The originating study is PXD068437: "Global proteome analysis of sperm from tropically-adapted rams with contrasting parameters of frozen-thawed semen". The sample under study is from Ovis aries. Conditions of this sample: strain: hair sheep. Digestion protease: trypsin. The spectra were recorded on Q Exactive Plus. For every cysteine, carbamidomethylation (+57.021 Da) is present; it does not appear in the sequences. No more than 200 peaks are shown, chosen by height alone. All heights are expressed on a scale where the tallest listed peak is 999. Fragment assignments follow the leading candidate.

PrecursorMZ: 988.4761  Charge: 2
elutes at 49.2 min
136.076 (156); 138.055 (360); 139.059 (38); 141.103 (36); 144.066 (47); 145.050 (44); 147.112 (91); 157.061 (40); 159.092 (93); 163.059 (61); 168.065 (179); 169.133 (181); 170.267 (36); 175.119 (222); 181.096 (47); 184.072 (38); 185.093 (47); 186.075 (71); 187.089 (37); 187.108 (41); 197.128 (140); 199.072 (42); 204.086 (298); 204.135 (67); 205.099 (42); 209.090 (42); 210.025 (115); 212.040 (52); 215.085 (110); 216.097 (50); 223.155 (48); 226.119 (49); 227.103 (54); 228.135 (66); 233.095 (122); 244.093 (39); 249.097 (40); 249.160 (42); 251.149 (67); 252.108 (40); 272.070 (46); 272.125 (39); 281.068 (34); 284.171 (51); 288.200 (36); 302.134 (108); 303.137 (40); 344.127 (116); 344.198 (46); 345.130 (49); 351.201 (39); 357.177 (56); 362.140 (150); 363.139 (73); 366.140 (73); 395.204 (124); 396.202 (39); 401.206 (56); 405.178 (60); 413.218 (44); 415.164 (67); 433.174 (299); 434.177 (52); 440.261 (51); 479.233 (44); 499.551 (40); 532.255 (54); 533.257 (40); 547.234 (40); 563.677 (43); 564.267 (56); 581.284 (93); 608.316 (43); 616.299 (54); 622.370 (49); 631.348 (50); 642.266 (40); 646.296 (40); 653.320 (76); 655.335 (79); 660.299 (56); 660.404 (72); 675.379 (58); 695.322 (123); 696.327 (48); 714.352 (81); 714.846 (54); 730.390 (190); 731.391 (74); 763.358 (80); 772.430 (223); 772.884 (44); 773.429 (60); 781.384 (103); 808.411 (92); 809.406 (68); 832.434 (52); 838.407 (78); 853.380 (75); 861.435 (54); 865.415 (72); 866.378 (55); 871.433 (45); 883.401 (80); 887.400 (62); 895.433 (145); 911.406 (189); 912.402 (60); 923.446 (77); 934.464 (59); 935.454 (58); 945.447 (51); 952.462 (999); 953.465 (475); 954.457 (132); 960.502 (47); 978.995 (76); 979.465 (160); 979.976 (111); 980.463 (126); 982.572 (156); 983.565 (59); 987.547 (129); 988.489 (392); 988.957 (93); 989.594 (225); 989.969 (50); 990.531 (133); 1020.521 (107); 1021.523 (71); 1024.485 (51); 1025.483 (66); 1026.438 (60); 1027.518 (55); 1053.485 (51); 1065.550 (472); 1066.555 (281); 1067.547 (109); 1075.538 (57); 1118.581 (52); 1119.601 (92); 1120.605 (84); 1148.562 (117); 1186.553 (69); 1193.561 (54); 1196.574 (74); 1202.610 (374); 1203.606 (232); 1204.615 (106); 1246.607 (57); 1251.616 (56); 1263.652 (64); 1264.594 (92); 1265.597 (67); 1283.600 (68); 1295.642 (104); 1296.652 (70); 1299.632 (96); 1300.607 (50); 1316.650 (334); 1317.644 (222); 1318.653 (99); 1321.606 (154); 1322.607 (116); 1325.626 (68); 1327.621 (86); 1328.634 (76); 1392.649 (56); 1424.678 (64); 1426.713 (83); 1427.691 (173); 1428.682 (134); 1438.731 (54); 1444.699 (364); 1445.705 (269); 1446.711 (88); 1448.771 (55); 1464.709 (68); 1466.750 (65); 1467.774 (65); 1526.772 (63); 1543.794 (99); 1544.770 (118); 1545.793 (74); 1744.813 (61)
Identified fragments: 175.12: y1 +R, 395.20: y3 +GY, 581.28: y4 +W, 695.32: y5 +N, 808.41: y6 +L, 895.43: y7 +S, 952.46: y8 +G, 1065.55: y9 +I, 1202.61: y10 +H, 1316.65: y11 +N, 1444.70: y12 +Q, 1543.79: y13 +V, 233.10: b2 +MT, 362.14: b3 +E, 433.17: b4 +A, 660.30: b6 +VQ, 911.41: b8 +NH, 1024.49: b9 +I, 564.27: y4-NH3, 934.46: y8-H2O, 935.45: y8-NH3, 1299.63: y11-NH3, 1426.71: y12-H2O, 1427.69: y12-NH3, 714.35: y12-NH3^2+, 1526.77: y13-NH3, 215.09: b2-H2O, 344.13: b3-H2O, 415.16: b4-H2O, 532.26: b10-H2O^2+, 1264.59: b12-NH3, 205.10: a2, 405.18: a4, 979.47: parent-H2O^2+, 223.16: int. HI-CO, 228.14: int. VQ, 251.15: int. HI, 252.11: int. NH, 302.13: int. TEA, 401.21: int. TEAV, 479.23: int. VQNH, 136.08: Imm-Y, 159.09: Imm-W, 303.14: int. TEA isotope, 345.13: b3-H2O isotope, 434.18: b4 isotope, 696.33: y5 isotope, 912.40: b8 isotope, 953.47: y8 isotope, 1066.56: y9 isotope, 1203.61: y10 isotope, 1204.62: y10 2nd isotope, 1265.60: b12-NH3 isotope, 1317.64: y11 isotope, 1318.65: y11 2nd isotope, 1428.68: y12-NH3 isotope, 1445.71: y12 isotope, 1446.71: y12 2nd isotope
Assignment: MTEAVQNHIGSLNWGYR
ID confidence: 0.99
Runners-up: -
Mods: none
Formula: C86H130N26O26S
Intensity explained: 46%
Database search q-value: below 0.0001
Observed mass: 1974.938 Da
Residues whose order the peaks leave open: M1-T2, G15-Y16